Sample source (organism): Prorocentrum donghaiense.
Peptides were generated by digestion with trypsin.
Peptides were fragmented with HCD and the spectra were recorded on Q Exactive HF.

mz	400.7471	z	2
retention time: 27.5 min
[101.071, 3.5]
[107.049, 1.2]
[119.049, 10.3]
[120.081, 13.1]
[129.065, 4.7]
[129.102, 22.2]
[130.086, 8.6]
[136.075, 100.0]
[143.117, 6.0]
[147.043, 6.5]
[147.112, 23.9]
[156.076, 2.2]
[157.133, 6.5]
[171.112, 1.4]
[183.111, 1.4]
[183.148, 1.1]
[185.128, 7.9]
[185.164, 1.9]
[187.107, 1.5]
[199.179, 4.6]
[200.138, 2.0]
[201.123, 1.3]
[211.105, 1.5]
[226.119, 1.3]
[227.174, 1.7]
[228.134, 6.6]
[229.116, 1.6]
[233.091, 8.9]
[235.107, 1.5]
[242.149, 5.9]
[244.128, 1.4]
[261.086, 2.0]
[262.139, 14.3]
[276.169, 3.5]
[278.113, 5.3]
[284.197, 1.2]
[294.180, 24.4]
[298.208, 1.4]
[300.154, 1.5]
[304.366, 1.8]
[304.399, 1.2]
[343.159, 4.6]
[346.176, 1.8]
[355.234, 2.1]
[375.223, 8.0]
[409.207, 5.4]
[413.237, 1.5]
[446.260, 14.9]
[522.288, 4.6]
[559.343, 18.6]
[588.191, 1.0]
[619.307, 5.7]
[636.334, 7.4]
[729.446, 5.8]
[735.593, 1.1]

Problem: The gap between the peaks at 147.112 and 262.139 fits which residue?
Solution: Delta = 115.027; match: aspartate (D) (residue mass 115.027).

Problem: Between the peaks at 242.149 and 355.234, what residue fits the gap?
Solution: Measured gap 113.085 versus residue mass 113.084: a match to leucine or isoleucine (L/I).

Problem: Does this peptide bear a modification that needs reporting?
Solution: No modification to report.

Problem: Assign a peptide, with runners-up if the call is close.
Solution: AGILALDK (0.99)

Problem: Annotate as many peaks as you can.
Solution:
* 101.071 = a2
* 129.065 = b2
* 129.102 = y1-H2O
* 130.086 = y1-NH3
* 147.112 = y1
* 242.149 = b3
* 244.128 = y2-H2O
* 262.139 = y2
* 284.197 = GIL internal
* 300.154 = ALD internal
* 355.234 = b4
* 375.223 = y3
* 413.237 = LALD internal
* 446.260 = y4
* 559.343 = y5
* 729.446 = y7

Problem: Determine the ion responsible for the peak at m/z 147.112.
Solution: mz=147.112; ion=y1; description=the last residue (K), charge 1+

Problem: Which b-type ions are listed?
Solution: b2, b3 and b4.

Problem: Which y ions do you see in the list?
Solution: y1, y2, y3, y4, y5 and y7.

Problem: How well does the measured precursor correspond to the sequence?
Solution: Theoretical m/z = 400.7475, thus error = -0.9 ppm.